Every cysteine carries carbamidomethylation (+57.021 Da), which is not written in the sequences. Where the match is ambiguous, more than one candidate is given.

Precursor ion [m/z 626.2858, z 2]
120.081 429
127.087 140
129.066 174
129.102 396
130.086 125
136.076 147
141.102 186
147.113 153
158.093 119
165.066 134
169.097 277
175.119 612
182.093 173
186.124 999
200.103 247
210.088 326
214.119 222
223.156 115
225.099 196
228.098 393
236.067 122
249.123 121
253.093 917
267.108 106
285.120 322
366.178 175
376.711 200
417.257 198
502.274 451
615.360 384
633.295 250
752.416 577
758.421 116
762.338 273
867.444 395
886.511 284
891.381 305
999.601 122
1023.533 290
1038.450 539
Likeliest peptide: NVFEESQNER
Probability correct: 0.99
Modified residues: none; Precursor mass error: +3.4 ppm; Intensity explained: 32%; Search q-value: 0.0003; Protein: DUF459 domain-containing protein (TDE_1336, Q73N20); Order taken from the database: N1-V2, S6-E9
Matched peaks: {"186.12": "a2", "175.12": "y1", "1038.45": "y8", "120.08": "imm(F)", "891.38": "y7", "762.34": "y6", "633.30": "y5", "214.12": "b2", "158.09": "y1-NH3"}
Likely co-fragmented peptide: DHIGLIADNRK, 2+, precursor 626.34. Ions: y1 147.11, b2 253.09, b3 366.18, y3 417.26, y8 886.51, y9 999.60

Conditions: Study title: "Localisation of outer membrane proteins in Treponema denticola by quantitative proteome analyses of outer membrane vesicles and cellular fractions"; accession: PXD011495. The sample was obtained from Treponema denticola ATCC 35405. Conditions of this sample: strain: ATCC 35405. Proteolytic enzyme: trypsin. Tandem mass spectra were obtained on Q Exactive by means of HCD fragmentation.